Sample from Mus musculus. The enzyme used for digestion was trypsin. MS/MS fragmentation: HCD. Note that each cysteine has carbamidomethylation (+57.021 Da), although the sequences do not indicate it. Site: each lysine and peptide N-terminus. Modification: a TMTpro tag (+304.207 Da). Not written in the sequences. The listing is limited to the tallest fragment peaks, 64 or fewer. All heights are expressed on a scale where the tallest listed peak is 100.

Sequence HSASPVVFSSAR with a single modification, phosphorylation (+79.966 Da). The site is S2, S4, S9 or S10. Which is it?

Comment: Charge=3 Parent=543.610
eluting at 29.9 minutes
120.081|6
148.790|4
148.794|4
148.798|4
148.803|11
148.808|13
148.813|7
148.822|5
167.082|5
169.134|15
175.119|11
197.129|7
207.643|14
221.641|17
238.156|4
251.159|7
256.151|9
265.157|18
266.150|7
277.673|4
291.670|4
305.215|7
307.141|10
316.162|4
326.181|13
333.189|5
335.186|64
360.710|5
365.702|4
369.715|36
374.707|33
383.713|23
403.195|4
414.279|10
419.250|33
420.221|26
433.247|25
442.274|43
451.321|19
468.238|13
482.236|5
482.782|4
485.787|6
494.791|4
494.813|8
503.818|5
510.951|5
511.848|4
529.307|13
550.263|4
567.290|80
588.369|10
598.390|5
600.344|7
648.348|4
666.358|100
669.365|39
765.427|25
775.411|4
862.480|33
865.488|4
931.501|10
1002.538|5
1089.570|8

Take b(2)^2 at 265.157, b(2) at 529.307 and b(3) at 600.344: this evidence fits S4 and not S2. y(5) at 567.290, y(6) at 666.358 and y(8) at 862.480 will fit S4 but will not fit S9. For y(5) at 567.290, y(6) at 666.358 and y(8) at 862.480, S4 gives a match and placement on S10 gives none. Position of the modification: S4. Written out: HSAS(ph)PVVFSSAR.

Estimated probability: 0.99
Identified fragments: imm(F) 120.081, internal PV-CO 169.134, y(1) 175.119, internal PV 197.129, b(1)^2 221.641, b(2)-H2O^2 256.151, b(2)^2 265.157, b(3)-H2O^2 291.670, cleaved tag 305.215, y(3)-NH3 316.162, y(3) 333.189, b(4)-H3PO4^2 335.186, y(7)-NH3^2 374.707, b(5)-H3PO4^2 383.713, y(4)-NH3 403.195, a(1) 414.279, y(4) 420.221, b(6)-H3PO4^2 433.247, b(1) 442.274, b(6)^2 482.236, b(7)-H3PO4^2 482.782, precursor-H3PO4^3 510.951, b(2) 529.307, y(5)-NH3 550.263, y(5) 567.290, b(3) 600.344, y(6)-H2O 648.348, y(6) 666.358, b(4)-H3PO4 669.365, y(7) 765.427, y(8) 862.480, b(6)-H3PO4 865.488, y(9)-H3PO4 931.501, y(10)-H3PO4 1002.538, y(11)-H3PO4 1089.570